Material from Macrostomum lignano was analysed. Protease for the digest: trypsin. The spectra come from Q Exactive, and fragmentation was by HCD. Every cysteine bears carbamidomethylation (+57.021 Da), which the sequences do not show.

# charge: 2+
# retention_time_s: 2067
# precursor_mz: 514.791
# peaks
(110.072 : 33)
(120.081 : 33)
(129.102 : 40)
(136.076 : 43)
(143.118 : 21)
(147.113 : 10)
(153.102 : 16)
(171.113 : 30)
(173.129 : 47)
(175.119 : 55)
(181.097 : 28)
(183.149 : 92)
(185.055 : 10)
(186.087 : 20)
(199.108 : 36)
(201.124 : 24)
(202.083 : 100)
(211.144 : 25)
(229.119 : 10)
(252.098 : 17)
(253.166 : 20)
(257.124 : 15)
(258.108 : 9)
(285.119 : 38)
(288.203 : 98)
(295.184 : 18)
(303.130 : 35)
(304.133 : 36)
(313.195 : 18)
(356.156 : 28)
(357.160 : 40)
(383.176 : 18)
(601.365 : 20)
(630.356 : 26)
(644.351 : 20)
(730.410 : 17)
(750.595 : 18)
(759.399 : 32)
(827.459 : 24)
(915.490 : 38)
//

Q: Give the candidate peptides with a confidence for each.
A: LGVEQVDIR
Probability correct: 99%

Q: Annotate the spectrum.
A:
143.118: a2
153.102: b2-H2O
171.113: b2
175.119: y1
288.203: y2
630.356: y5
759.399: y6
915.490: y8

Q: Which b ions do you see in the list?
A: b2.